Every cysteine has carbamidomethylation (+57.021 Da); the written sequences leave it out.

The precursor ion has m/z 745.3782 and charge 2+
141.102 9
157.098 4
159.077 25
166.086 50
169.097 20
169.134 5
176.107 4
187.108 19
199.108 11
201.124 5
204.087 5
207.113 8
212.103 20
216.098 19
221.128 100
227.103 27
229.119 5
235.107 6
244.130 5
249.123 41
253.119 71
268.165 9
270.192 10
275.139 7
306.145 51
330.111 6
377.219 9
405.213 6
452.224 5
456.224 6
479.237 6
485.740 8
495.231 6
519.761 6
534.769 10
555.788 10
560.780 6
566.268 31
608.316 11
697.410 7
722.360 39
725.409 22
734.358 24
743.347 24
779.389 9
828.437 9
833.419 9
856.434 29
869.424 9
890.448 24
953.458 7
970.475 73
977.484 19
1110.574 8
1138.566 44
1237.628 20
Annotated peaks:
166.09: y1 +F
253.12: y2 +S
249.12: b2 +TF
306.15: b3 +G
405.21: b4 +V
743.35: b8
856.43: b9 +I
970.48: b10 +N
485.74: b10^2
1138.57: b12 +PA
1237.63: b13 +V
235.11: y2-H2O
560.78: b12-H2O^2
221.13: a2
377.22: a4
828.44: a9
1110.57: a12
141.10: PA-CO internal
157.10: GV internal
169.10: PA internal
187.11: VS internal
212.10: NP internal
244.13: GVS internal
268.17: PAV internal
Potential peptides:
1) TFGVSGGHINPAVSF, probability 0.99
Precursor error: +3.8 ppm
Backbone bonds with an ion: 9 of 14
From protein: Aquaporin-9 (Aqp9, Q9JJJ3)
Protein positions: 75-89
Taxon: Mus musculus
Order not fixed by the main ion series: T1-F2, S5-H8, P11-A12

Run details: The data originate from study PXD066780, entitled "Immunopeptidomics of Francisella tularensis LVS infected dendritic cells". Proteolytic digestion was not part of the sample preparation. Data acquired on Q Exactive.